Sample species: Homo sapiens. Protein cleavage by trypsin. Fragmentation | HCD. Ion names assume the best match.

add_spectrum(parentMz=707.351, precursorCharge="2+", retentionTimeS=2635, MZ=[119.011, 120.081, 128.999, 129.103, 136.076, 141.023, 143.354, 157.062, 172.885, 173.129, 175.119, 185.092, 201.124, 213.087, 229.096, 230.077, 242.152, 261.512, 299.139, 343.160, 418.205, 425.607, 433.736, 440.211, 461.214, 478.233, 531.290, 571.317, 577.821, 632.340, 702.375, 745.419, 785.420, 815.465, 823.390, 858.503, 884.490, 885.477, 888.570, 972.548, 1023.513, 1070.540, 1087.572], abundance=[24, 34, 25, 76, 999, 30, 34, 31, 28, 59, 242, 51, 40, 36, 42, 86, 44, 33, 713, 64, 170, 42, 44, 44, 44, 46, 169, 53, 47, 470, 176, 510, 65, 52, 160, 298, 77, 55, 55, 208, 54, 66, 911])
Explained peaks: 175.12 [y1], 418.21 [y3], 531.29 [y4], 632.34 [y5], 745.42 [y6], 858.50 [y7], 972.55 [y8], 1087.57 [y9], 1070.54 [y9-NH3], 299.14 [a2], 230.08 [internal N(+0.98)N], 242.15 [internal IQ], 343.16 [internal N(+0.98)NL], 136.08 [imm(Y)]
Peptide call: YYN(+0.98)NLLTIQDR
How sure: 0.98
PTMs: deamidation on N3
Molecular formula: C63H96N16O21
Calculated mass: 1412.6936 Da
Species: Homo sapiens
Measured neutral mass: 1412.687 Da
Order not fixed by the main ion series: Q9-D10